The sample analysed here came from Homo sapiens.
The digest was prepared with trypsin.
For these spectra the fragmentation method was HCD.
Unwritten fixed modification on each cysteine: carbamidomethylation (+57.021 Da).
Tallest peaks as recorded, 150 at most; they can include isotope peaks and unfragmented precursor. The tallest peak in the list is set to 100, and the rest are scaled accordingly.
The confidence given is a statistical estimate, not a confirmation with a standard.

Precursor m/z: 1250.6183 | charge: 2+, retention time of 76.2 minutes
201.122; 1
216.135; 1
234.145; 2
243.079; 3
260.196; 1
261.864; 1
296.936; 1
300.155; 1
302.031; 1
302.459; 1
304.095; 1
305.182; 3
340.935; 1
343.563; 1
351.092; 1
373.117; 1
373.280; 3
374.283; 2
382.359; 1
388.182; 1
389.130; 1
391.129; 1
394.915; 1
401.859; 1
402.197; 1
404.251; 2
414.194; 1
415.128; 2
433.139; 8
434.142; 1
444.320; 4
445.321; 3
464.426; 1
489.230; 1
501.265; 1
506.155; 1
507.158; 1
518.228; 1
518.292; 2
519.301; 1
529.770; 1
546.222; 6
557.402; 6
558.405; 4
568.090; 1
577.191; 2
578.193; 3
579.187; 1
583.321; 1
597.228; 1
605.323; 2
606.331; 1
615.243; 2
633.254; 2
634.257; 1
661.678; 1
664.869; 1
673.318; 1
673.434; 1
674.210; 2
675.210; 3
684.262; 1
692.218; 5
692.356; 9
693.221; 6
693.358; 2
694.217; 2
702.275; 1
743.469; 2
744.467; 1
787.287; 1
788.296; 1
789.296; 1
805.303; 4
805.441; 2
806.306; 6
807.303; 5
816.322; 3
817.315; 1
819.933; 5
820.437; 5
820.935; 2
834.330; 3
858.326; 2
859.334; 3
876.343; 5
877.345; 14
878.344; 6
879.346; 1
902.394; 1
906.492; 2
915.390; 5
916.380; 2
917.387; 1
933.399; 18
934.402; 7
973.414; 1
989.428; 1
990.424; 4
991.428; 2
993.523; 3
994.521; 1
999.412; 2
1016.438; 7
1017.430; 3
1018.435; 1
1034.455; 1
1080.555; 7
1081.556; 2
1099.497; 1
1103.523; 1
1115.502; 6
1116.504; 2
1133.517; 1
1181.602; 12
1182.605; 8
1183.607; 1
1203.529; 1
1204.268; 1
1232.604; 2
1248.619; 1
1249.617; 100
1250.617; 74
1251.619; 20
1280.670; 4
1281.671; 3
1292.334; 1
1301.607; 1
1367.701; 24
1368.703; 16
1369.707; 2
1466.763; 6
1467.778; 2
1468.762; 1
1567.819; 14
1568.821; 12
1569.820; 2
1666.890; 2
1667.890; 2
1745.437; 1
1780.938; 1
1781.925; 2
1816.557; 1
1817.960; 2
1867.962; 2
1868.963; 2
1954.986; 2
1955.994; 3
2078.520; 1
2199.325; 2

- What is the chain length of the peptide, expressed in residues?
  Peptide length = 25 residues.

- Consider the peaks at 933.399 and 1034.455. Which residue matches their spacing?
  Gap 101.056: threonine (T), residue mass 101.048.

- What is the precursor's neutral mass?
  The calculation (m/z − 1.00728) × 2 returns 2499.222 Da.

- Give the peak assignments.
  y2 (234.145), y3 (305.182), y4 (404.251), y5 (518.292), y6 (605.323), y7 (692.356), y8 (805.441), y9 (906.492), y10 (993.523), y11 (1080.555), y12 (1181.602), y13 (1280.670), y14 (1367.701), y15 (1466.763), y16 (1567.819), y17 (1666.890), y18 (1780.938), y19 (1867.962), y20 (1954.986), b4 (433.139), b5 (546.222), b6 (633.254), b8 (834.330), b9 (933.399), b10 (1034.455), b11 (1133.517), y2-H2O (216.135), y5-NH3 (501.265), b2-H2O (243.079), b4-H2O (415.128), b6-H2O (615.243), b7-H2O (702.275), b8-H2O (816.322), b9-H2O (915.390), b9-NH3 (916.380), b10-H2O (1016.438), b11-H2O (1115.502), b12-NH3 (1203.529), b13-H2O (1301.607), a5 (518.228), int. LS (201.122), int. SSNV (388.182), int. LSSN (402.197), b4 13C (434.142), y5 13C (519.301), y6 13C (606.331), b6 13C (634.257), y7 13C (693.358), b9-NH3 13C (917.387), b9 13C (934.402), y10 13C (994.521), y11 13C (1081.556), b11-H2O 13C (1116.504), y12 13C (1182.605), y12 13C2 (1183.607), y13 13C (1281.671), y14 13C (1368.703), y14 13C2 (1369.707), y15 13C (1467.778), y16 13C (1568.821), y16 13C2 (1569.820), y17 13C (1667.890), y19 13C (1868.963), y20 13C (1955.994)

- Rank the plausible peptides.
  [Acetyl]-MSGDLSSNVTVSVTSSTISSNVASK
Posterior probability: 90%

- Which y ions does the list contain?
  y2, y3, y4, y5, y6, y7, y8, y9, y10, y11, y12, y13, y14, y15, y16, y17, y18, y19 and y20.

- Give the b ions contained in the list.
  b4, b5, b6, b8, b9, b10 and b11.